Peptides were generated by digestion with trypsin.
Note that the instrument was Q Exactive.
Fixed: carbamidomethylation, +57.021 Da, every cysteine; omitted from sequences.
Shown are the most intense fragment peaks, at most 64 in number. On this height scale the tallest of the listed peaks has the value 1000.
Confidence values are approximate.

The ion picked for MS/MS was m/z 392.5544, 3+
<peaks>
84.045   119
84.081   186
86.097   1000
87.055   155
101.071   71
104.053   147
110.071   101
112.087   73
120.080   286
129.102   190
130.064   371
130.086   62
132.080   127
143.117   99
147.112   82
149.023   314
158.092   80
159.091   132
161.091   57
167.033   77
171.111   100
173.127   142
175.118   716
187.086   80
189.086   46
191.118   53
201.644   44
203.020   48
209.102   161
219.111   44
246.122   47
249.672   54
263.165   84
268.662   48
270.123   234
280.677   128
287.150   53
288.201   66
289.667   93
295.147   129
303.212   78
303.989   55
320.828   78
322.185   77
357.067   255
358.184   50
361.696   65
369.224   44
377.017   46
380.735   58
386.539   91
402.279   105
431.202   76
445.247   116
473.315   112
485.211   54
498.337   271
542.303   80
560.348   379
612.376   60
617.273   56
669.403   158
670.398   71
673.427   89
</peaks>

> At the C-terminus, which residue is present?
R, that is, arginine.

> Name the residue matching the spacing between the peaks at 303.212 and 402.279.
A difference of 99.067 is observed; it matches valine (V), residue mass 99.068.

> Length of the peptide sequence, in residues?
Peptide length = 10 residues.

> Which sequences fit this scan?
QWTSLSAVKR
Posterior probability: 0.99

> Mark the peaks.
m/z 86.097: immonium L/I
m/z 175.118: y1
m/z 560.348: y5
m/z 84.081: immonium K-NH3
m/z 159.091: immonium W
m/z 280.677: y5(2+)
m/z 84.045: immonium Q-NH3
m/z 473.315: y4
m/z 402.279: y3
m/z 673.427: y6
m/z 158.092: y1-NH3
m/z 303.212: y2
m/z 112.087: immonium R-NH3
m/z 101.071: a1
m/z 380.735: y7(2+)
m/z 485.211: b4-H2O
m/z 287.150: a2
m/z 201.644: y3(2+)

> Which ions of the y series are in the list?
y1, y2, y3, y4, y5, y6 and y7.

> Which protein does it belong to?
Putative Vitamin B12 import system, periplasmic binding protein BtuF (NITMOv2_1827, A0A0K2GCB6), residues 247 to 256.

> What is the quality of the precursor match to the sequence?
The error is -3.8 ppm relative to the theoretical m/z of 392.5559.

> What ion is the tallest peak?
m/z 86.097 = immonium L/I; the immonium ion of leucine or isoleucine.